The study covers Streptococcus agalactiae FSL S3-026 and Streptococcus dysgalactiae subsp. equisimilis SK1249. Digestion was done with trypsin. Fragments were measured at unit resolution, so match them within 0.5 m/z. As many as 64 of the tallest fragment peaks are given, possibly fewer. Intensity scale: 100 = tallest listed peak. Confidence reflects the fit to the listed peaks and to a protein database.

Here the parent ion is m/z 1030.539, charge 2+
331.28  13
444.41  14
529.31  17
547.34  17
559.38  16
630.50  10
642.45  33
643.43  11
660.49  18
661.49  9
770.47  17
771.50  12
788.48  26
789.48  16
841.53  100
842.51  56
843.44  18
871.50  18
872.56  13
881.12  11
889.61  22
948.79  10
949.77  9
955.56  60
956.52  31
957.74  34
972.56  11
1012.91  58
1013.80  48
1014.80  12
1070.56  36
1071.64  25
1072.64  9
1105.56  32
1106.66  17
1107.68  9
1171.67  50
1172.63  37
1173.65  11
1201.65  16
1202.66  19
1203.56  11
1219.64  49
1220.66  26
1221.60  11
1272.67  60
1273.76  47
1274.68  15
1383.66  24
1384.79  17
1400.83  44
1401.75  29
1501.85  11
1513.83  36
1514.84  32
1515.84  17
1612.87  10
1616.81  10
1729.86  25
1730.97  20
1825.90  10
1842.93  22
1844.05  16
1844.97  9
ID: ATGAFVLQTTDNPNADIIAK
How sure: 99%
Cleavages seen: 13 of 19
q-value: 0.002
Measured neutral mass: 2059.063 Da
Ion assignments:
y(8)	841.53
y(9)	955.56
y(12)	1272.67
y(8) isotope	842.51
y(11)	1171.67
b(12)	1219.64
y(12) isotope	1273.76
y(13)	1400.83
y(11) isotope	1172.63
y(14)	1513.83
y(10)	1070.56
b(7)-H2O	642.45
y(14) isotope	1514.84
b(11)	1105.56
y(9) isotope	956.52
y(13) isotope	1401.75
b(12) isotope	1220.66
b(8)	788.48
y(10) isotope	1071.64
b(17)	1729.86
y(13)-NH3	1383.66
b(18)	1842.93
b(9)	889.61
b(17) isotope	1730.97
b(12)-NH3	1202.66
b(9)-H2O	871.50
b(7)	660.49
b(8)-H2O	770.47
b(6)	547.34
b(11) isotope	1106.66
b(6)-H2O	529.31
y(13)-NH3 isotope	1384.79
b(18) isotope	1844.05
b(12)-H2O	1201.65
y(5)	559.38
b(8) isotope	789.48
y(4)	444.41
y(3)	331.28
b(15)	1501.85
b(7)-H2O isotope	643.43
b(10)-H2O	972.56
b(12)-NH3 isotope	1203.56
b(18)-NH3	1825.90
y(6)	630.50
y(15)	1612.87
b(16)	1616.81
b(7) isotope	661.49